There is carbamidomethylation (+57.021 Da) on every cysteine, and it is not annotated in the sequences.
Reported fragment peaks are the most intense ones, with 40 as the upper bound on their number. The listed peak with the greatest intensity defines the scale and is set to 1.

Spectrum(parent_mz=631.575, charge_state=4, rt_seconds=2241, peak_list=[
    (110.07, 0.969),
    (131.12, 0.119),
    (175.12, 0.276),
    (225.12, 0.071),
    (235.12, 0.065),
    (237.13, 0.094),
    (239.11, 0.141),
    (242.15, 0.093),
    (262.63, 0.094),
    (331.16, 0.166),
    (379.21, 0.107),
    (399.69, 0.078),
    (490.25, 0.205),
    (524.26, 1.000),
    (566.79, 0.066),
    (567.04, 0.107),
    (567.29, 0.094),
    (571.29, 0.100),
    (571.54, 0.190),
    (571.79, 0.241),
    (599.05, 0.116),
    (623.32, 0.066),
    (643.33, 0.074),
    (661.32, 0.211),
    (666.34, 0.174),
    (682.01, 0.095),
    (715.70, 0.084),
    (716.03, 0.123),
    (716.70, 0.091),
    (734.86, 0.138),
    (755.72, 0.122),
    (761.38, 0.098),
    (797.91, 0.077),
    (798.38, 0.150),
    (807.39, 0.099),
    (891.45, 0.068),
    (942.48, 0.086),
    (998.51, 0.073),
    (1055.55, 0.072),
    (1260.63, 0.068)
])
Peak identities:
175.12: y1 +R
524.26: y4 +PHD
262.63: y4++
661.32: y5 +H
331.16: y5++
798.38: y6 +H
399.69: y6++
998.51: y8 +SI
1260.63: y10 +YV
666.34: y11++ +A
734.86: y12++ +H
490.25: y12+++
891.45: y15++ +EAL
682.01: y17+++ +YV
715.70: y18+++ +T
761.38: y19+++ +H
571.29: y19++++
242.15: b2 +LQ
379.21: b3 +H
942.48: b8
1055.55: b9 +L
225.12: b2-NH3
623.32: b11-H2O++
797.91: b14-H2O++
235.12: internal-HP
239.11: internal-HT
110.07: imm. H
571.54: y19++++ M+1
571.79: y19++++ M+2
716.03: y18+++ M+1
Leading candidate: LQHTYVEALHAYVSIHHPHDR (0.99)
Modified residues: none
Theoretical neutral mass: 2522.2567 Da
Cleavages seen: 13 of 20
Protein: Oxysterols receptor LXR-alpha (NR1H3, Q13133)
Protein positions: 381-401
Organism: Homo sapiens
Precursor neutral mass: 2522.271 Da
Residues whose order the peaks leave open: L1-Q2, Y5-V6, E7-A8, Y12-V13, S14-I15, P18-D20

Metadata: Origin (species): Homo sapiens. Digestion was done with trypsin. The spectra were recorded with HCD fragmentation.